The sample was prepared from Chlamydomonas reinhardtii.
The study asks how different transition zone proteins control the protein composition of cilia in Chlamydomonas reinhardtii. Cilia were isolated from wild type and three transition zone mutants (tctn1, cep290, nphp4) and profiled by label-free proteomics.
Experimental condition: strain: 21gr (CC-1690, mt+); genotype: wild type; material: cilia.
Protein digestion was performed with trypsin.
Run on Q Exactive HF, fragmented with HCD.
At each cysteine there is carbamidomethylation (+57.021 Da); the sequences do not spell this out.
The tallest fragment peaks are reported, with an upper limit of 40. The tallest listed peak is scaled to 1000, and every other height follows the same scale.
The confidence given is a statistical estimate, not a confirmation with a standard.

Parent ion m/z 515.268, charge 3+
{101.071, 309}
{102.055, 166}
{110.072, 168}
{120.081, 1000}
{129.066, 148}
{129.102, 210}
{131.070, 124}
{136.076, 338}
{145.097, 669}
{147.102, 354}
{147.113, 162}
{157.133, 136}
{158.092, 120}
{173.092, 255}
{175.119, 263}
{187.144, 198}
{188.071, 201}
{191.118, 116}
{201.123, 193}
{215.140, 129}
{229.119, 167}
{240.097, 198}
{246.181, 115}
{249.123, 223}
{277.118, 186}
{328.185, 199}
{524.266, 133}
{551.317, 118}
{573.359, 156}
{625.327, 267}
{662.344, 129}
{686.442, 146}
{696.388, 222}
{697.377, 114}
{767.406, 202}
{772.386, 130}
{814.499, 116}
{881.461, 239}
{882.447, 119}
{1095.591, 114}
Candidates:
1) TAFETLNAAAEHLR | 90%
Monoisotopic mass: 1542.7791 Da
Share of listed intensity explained: 38%
Bonds covered: 5 of 13
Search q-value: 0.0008
Protein: Uncharacterized protein (CHLRE_01g022750v5, A0A2K3E663)
Protein positions: 1384-1397
Measured neutral mass: 1542.782 Da
Identified fragments:
102.06 → Imm-E
110.07 → Imm-H
120.08 → Imm-F
145.10 → a2
158.09 → y1-NH3
173.09 → b2
175.12 → y1
696.39 → y6
881.46 → y8
1095.59 → y10